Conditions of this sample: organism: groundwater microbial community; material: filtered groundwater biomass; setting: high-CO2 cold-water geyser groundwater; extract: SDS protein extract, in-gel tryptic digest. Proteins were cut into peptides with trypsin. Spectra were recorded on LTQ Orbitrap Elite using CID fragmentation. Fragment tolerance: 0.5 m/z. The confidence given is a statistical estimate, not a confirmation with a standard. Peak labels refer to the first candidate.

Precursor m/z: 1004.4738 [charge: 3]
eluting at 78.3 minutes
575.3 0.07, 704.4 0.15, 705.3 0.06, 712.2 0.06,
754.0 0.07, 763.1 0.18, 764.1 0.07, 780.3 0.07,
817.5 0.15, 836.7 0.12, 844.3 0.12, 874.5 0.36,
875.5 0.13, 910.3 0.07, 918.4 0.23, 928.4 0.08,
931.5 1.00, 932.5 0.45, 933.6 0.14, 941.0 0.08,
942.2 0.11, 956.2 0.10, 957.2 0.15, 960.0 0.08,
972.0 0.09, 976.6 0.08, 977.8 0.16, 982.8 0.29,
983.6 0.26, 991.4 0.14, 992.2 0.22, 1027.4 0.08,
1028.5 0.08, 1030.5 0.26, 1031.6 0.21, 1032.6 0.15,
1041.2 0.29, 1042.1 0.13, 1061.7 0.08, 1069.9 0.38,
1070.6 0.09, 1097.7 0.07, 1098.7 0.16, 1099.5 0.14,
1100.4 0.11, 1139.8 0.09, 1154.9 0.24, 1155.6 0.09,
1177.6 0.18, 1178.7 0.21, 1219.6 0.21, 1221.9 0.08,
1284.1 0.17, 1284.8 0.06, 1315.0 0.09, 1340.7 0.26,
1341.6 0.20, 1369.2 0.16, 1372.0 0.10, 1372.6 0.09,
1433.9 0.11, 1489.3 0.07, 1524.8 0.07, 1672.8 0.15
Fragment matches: 575.3 = y(5), 704.4 = y(6), 817.5 = y(7), 874.5 = y(8), 931.5 = y(9), 1030.5 = y(10), 1177.6 = y(11), 1340.7 = y(12), 780.3 = y(14)^2+, 844.3 = y(15)^2+, 957.2 = y(17)^2+, 1139.8 = y(20)^2+, 1372.0 = y(24)^2+, 1524.8 = b(14), 763.1 = b(14)^2+, 836.7 = b(15)^2+, 991.4 = b(17)^2+, 1041.2 = b(18)^2+, 1069.9 = b(19)^2+, 1154.9 = b(21)^2+, 1284.1 = b(23)^2+, 1178.7 = b(11)-H2O, 705.3 = y(6) 13C, 875.5 = y(8) 13C, 932.5 = y(9) 13C, 1031.6 = y(10) 13C, 1341.6 = y(12) 13C
Hits:
1. GIVN[Deamidated]GEYDHLPEQAFYM[Oxidation]VGGIEEAVEK - likely
2. GIVNGEYDHLPEQ[Deamidated]AFYM[Oxidation]VGGIEEAVEK - unlikely
Localization is not certain.
Observed mass: 3010.400 Da